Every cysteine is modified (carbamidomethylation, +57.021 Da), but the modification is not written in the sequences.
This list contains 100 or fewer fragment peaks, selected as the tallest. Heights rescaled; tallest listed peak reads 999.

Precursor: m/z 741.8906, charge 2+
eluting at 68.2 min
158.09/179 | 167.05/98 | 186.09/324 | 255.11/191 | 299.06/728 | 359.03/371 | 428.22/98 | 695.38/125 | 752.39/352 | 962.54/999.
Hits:
1. NASFTPLGPGLHSGK	very likely
Modified residues: none
Formula: C66H103N19O20
Monoisotopic mass: 1481.7627 Da
From protein: FAD-binding domain-containing protein (CHLRE_02g096250v5, A0A2K3E1Z1)
Protein positions: 420-434
Observed mass: 1481.767 Da
Fragment matches: a2+ (158.09); b2+ (186.09); b3-H2O+ (255.11); y4+ (428.22); y7+ (695.38); y8+ (752.39); y10+ (962.54)

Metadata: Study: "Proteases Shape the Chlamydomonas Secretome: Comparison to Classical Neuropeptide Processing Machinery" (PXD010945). Sample species: Chlamydomonas reinhardtii. Proteins were subjected to digestion with trypsin. Instrument | Orbitrap Fusion.